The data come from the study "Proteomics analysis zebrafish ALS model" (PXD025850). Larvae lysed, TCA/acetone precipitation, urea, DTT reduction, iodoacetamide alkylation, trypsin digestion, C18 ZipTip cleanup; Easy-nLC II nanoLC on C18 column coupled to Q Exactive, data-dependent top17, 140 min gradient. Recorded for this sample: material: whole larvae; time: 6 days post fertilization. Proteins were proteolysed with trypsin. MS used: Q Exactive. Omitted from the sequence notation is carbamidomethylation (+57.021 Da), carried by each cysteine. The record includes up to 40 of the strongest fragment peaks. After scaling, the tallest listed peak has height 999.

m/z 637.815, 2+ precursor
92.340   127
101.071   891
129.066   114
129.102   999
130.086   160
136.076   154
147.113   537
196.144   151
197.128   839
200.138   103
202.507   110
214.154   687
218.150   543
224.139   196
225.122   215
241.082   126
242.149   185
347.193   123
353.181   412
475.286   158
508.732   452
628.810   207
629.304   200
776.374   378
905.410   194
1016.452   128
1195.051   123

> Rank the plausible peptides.
QLQEDADKEAK (prob. 0.99)

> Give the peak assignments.
a_1 101.07, y_1-H2O 129.10, y_1-NH3 130.09, y_1 147.11, y_2-H2O 200.14, a_2 214.15, y_2 218.15, b_2-H2O 224.14, b_2-NH3 225.12, b_2 242.15, y_3 347.19, b_3-NH3 353.18, y_4 475.29, y_9-NH3++ 508.73, prec-H2O++ 628.81, prec-NH3++ 629.30, y_7 776.37, y_8 905.41, y_9-NH3 1016.45

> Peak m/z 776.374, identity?
m/z 776.374 corresponds to y_7, i.e. the last 7 residues (DADKEAK), charge 1+.

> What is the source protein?
Guanine nucleotide-binding protein G(T) subunit alpha-2 isoform X1 (gnat2, A0AC58G638), residues 22 to 32.